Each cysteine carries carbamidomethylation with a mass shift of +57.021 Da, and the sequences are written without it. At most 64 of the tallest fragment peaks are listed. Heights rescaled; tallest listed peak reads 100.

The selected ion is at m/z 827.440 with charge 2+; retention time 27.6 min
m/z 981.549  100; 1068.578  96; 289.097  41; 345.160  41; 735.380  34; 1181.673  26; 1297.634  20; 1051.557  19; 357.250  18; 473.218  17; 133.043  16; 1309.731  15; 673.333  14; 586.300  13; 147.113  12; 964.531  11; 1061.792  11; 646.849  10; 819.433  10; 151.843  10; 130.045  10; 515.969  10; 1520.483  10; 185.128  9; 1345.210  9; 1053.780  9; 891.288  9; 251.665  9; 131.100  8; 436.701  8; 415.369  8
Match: ALCQLSPENRQPLK
How sure: firm
PTMs: only the fixed ones
Elemental formula: C70H120N22O22S
Calculated monoisotopic mass: 1652.8668 Da
Share of listed intensity explained: 81%
Protein's organism: Synechocystis sp.
Order taken from the database: A1-L2, P7-Q11, P12-L13
Assigned peaks: 133.043 immonium C(cam), 147.113 y1, 185.128 b2, 289.097 int(CQ), 345.160 b3, 357.250 y3, 473.218 b4, 586.300 b5, 646.849 y11-NH3^2, 673.333 b6, 735.380 y12^2, 964.531 y8-NH3, 981.549 y8, 1051.557 y9-NH3, 1068.578 y9, 1181.673 y10, 1297.634 b11, 1309.731 y11

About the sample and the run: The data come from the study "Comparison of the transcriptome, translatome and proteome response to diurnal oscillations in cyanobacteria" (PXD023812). The sample derives from Synechocystis sp. PCC 6803 substr. GT-I. Conditions of this sample: strain: PCC 6803 substrain GT-I; material: cells; medium: BG-11; setting: turbidostat photobioreactor, artificial day-night light regime, 7% CO2. Peptides were produced with trypsin as the protease. Instrument: Q Exactive HF, HCD.